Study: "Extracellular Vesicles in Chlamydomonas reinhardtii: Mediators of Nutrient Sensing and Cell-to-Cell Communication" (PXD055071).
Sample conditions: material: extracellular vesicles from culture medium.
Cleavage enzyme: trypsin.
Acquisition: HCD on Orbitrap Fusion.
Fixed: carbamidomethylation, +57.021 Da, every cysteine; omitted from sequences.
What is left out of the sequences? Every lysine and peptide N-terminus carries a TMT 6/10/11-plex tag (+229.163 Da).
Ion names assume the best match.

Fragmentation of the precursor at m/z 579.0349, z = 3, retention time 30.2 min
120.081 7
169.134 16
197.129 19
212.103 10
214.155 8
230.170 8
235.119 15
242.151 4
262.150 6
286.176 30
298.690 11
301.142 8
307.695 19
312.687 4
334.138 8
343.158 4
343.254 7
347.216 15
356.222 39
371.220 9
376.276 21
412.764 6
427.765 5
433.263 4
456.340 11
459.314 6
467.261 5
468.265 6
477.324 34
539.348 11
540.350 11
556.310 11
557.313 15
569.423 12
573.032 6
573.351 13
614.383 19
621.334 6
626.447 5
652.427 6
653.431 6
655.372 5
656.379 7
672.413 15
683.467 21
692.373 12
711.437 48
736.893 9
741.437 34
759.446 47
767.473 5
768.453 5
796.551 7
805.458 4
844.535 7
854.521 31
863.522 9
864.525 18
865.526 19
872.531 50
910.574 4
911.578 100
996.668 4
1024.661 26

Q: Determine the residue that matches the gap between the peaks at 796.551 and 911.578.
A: Observed difference: 115.027. Matching residue: aspartate (D). Residue mass: 115.027.

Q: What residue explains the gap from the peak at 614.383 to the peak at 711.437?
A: A gap of 97.054 fits proline (P), residue mass 97.053.

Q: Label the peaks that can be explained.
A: 230.170: cleaved tag, 235.119: int PH, 298.690: y3-H2O++, 307.695: y3++, 343.254: b1, 347.216: y4-H2O++, 356.222: y4++, 376.276: y1, 412.764: y5++, 456.340: b2, 459.314: y2-H2O, 477.324: y2, 569.423: b3, 573.032: p-H2O+++, 614.383: y3, 626.447: b4, 683.467: b5, 711.437: y4, 796.551: b6, 911.578: b7, 996.668: a8, 1024.661: b8

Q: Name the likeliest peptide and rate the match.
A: LIIGGIDIPHTK (0.99)

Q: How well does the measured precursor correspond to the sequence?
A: Using the theoretical m/z of 579.0343, one obtains an error of +1.1 ppm.

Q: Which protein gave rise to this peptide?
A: 2-C-methyl-D-erythritol 2,4-cyclodiphosphate synthase (CHLRE_12g503550v5, A8IJL3), residues 65 to 76.

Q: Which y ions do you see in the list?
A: y1, y2, y3, y4 and y5.

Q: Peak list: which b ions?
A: b1, b2, b3, b4, b5, b6, b7 and b8.